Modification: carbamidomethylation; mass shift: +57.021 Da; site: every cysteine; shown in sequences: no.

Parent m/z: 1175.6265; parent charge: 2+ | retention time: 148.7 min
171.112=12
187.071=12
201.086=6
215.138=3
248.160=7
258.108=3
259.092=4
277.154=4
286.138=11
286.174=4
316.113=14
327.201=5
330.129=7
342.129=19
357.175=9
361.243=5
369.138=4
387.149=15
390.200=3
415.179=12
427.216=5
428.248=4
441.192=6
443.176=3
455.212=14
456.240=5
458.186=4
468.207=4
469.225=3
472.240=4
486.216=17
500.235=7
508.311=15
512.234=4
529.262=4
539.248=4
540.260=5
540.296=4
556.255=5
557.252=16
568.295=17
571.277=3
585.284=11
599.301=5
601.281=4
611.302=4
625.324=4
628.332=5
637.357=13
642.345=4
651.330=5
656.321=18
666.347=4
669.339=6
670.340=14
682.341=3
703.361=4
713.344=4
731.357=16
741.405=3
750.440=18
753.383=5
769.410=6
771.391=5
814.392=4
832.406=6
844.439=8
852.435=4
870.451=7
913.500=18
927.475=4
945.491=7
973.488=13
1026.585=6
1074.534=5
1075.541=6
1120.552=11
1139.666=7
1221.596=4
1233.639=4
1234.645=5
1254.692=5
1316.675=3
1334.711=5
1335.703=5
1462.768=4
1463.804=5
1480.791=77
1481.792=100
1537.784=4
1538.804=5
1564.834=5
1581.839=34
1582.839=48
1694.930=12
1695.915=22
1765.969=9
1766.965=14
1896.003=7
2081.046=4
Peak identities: y12 isotope 1481.792, y12 1480.791, y13 isotope 1582.839, y13 1581.839, int PED 342.129, b7 656.321, y7 913.500, y6 750.440, int PEDLL 568.295, int PEDLLY 731.357, y4 508.311, int GEEA 387.149, y15 isotope 1766.965, int GEE 316.113, int PEDL 455.212, y5 637.357, int VGEE 415.179, y14 1694.930, b2 171.112, b6 585.284, int VGE 286.138, y15 1765.969, b9 870.451, y2 248.160, int EEA 330.129, y9 1139.666, y8 1026.585, b8 769.410, y3 361.243, b5 456.240, b4 327.201, a7 628.332, y10 1254.692, y12-H2O 1462.768, b9-H2O 852.435, y18 2081.046, a5 428.248, int ALT 286.174, int TPED 443.176, int LEF 390.200
Top hit: AVVGEEALTPEDLLYLEFLTK
ID confidence: 0.99
Runners-up: n/a
PTMs: none | Molecular formula: C109H172N22O35 | Theoretical neutral mass: 2349.2355 Da | Precursor error: +1.2 ppm | Explained intensity: 63% | Bonds covered: 17 of 20 | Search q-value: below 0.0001 | Protein: Vacuolar proton pump subunit B (MEDL_8795, A0A8S3QEM3) | Protein positions: 424-444 | Precursor neutral mass: 2349.238 Da | Residues whose order the peaks leave open: A1-V2, P10-E11, T20-K21

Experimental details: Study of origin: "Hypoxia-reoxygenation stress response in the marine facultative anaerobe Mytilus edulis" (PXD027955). Sample species: Mytilus edulis. Recorded for this sample: material: digestive gland mitochondria; extract: phosphoprotein enrichment; treatment: hypoxia-reoxygenation (10 min anoxia, 15 min reoxygenation). The peptides come from proteins digested with trypsin. The instrument was Q Exactive.